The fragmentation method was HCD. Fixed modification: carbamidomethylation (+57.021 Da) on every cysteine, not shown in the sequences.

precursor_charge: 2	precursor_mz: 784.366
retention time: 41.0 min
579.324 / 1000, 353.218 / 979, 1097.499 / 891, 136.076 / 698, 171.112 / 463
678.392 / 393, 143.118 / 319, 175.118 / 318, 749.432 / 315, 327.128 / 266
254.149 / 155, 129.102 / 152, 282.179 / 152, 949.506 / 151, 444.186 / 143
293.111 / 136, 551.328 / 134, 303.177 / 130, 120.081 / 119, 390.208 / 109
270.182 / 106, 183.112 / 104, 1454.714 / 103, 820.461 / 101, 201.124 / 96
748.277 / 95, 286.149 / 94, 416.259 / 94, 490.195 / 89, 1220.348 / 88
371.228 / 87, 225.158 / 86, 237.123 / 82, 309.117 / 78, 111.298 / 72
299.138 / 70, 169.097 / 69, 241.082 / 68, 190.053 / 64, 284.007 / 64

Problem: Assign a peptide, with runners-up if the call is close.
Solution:
1) (pyro)-QNTYEEAAVYIQR | 90%

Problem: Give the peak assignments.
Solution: 136.076 immonium Y, 143.118 internal AV-CO, 171.112 internal AV, 175.118 y1+, 286.149 y2-NH3+, 293.111 internal YE, 299.138 a3+, 303.177 y2+, 309.117 b3-H2O+, 327.128 b3+, 416.259 y3+, 490.195 b4+, 579.324 y4+, 678.392 y5+, 748.277 b6+, 749.432 y6+, 820.461 y7+, 949.506 y8+